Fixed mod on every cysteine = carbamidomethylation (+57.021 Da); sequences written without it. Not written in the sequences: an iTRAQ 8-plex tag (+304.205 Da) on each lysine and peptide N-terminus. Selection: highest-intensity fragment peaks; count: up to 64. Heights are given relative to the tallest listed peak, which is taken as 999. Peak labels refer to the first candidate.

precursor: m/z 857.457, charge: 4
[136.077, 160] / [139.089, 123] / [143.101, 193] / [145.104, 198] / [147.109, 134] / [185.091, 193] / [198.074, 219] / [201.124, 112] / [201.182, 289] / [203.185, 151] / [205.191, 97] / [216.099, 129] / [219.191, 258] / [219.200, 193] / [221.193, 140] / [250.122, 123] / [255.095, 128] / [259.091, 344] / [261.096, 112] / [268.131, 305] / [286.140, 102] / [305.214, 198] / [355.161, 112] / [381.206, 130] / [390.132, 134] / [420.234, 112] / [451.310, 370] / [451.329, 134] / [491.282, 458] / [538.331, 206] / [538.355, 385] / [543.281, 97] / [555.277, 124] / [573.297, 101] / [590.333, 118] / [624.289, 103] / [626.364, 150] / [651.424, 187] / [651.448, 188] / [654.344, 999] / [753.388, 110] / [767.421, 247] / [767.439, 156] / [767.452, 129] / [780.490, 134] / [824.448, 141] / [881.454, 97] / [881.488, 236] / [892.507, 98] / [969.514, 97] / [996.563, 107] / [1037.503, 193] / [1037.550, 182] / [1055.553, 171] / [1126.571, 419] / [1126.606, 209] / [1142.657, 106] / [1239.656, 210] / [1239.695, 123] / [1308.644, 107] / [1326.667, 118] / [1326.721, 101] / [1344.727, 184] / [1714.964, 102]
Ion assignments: 451.31 is y1, 538.36 is y2, 651.42 is y3, 780.49 is y4, 1142.66 is y7, 1344.73 is y9, 654.34 is b2, 767.44 is b3, 824.45 is b4, 881.49 is b5, 1055.55 is b7, 1126.57 is b8, 1239.66 is b9, 1326.72 is b10, 1037.55 is b7-H2O, 626.36 is a2, 268.13 is PST-H2O internal, 286.14 is PST internal, 136.08 is immonium Y, 305.21 is whole tag
Candidate peptides:
1) WYLGGSSAISPSTISSLATTFSQELSK | 99%
Modified residues: only the fixed ones
Elemental formula: C140[13C]14H244N36[15N]2O49
Neutral mass: 3425.799 Da
Residues whose order the peaks leave open: W1-Y2, P11-A18, F21-Q23

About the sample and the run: Species sampled: Arachis hypogaea. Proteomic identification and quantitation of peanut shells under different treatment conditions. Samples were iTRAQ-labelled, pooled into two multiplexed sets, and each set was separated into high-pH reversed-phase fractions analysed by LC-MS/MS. Sample details: run type: fraction series; material: shell; extract: high-pH reversed-phase peptide fraction; itraq channels: mixed treatment conditions. The sample was digested using trypsin. Run on TripleTOF 5600.